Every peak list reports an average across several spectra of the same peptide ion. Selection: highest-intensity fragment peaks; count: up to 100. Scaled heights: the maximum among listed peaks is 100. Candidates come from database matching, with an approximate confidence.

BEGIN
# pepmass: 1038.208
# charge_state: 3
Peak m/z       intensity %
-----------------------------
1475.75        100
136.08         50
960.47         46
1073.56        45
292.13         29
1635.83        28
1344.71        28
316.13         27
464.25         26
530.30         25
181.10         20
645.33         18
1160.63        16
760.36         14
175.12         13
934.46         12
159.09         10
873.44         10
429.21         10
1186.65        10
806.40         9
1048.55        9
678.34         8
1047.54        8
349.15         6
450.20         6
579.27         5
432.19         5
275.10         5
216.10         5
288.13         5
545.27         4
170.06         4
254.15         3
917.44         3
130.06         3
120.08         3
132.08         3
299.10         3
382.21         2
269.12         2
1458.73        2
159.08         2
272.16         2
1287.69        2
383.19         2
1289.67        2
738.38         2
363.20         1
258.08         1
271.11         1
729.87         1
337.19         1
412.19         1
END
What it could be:
- KVTKEQYNMLGGKYQGTILSIDDNLQR | 90%
Intensity explained: 51%
Residues the ladder does not order: K1-K13, Y14-Q15, N24-Q26
Ion assignments:
  136.08 immonium Y
  159.08 int GT
  175.12 y1
  254.15 int GTI-H2O
  272.16 int GTI
  292.13 int QY
  349.15 int YQG
  450.20 int YQGT
  530.30 y4
  645.33 y5
  760.36 y6
  873.44 y7
  960.47 y8
  1073.56 y9
  1186.65 y10
  1287.69 y11
  1344.71 y12
  1635.83 y14

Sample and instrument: The sample was sourced from Homo sapiens. Fragmentation | HCD.